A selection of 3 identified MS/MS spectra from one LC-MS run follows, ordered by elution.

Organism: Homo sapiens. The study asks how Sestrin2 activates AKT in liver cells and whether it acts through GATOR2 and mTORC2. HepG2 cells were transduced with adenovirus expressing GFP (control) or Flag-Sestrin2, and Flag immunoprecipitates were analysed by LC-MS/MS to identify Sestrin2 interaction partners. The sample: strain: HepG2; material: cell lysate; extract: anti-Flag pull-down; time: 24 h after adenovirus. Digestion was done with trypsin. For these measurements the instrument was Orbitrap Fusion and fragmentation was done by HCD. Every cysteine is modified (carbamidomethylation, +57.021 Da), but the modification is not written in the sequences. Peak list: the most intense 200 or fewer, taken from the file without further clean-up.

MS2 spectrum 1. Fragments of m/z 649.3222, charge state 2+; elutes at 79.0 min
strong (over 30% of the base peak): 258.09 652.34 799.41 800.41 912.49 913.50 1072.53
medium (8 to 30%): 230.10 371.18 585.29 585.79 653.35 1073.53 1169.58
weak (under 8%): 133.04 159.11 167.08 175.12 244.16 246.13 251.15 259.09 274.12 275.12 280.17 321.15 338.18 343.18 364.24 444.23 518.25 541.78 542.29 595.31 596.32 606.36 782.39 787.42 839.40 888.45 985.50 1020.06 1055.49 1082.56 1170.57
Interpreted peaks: 175.12 is y1 +R | 338.18 is y2 +Y | 652.34 is y6 | 799.41 is y7 +F | 912.49 is y8 +I | 1072.53 is y9 +C | 1169.58 is y10 +P | 585.29 is y10++ | 321.15 is y2-NH3 | 782.39 is y7-NH3 | 1055.49 is y9-NH3 | 230.10 is internal PC-CO | 246.13 is internal CI-CO | 258.09 is internal PC | 274.12 is internal CI | 371.18 is internal PCI | 518.25 is internal PCIF | 133.04 is immonium C(cam) | 259.09 is internal PC M+1 | 585.79 is y10++ M+1 | 653.35 is y6 M+1 | 800.41 is y7 M+1 | 913.50 is y8 M+1 | 1073.53 is y9 M+1
Top candidate: GAPCIFGGTVYR
Reliability: confident

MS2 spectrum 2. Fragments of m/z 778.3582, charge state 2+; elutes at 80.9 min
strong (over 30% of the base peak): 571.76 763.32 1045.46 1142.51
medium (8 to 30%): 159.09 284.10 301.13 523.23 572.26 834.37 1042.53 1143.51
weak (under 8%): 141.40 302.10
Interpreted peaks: 763.32 is y6 | 834.37 is y7 +A | 1045.46 is y9 +PN | 523.23 is y9++ | 1142.51 is y10 +P | 571.76 is y10++ | 301.13 is b2 +WN | 284.10 is b2-NH3 | 159.09 is immonium W | 572.26 is y10++ M+1 | 1143.51 is y10 M+1
Top candidate: WNLPPNAPACMER
Reliability: fairly confident

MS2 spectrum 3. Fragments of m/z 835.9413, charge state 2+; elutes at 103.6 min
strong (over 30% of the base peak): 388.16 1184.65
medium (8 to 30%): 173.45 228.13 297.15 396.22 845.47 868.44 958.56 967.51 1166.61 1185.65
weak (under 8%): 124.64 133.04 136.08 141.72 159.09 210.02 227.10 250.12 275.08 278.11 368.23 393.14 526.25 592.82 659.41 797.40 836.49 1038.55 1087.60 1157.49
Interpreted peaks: 659.41 is y7 | 845.47 is y9 +AD | 958.56 is y10 +I | 1087.60 is y11 +E | 1184.65 is y12 +P | 592.82 is y12++ | 228.13 is b2 +LN | 388.16 is b3 +C | 227.10 is internal PE | 275.08 is internal NC | 133.04 is immonium C(cam) | 1185.65 is y12 M+1
Top candidate: LNCVPEIADTLGAVAK
Reliability: fairly confident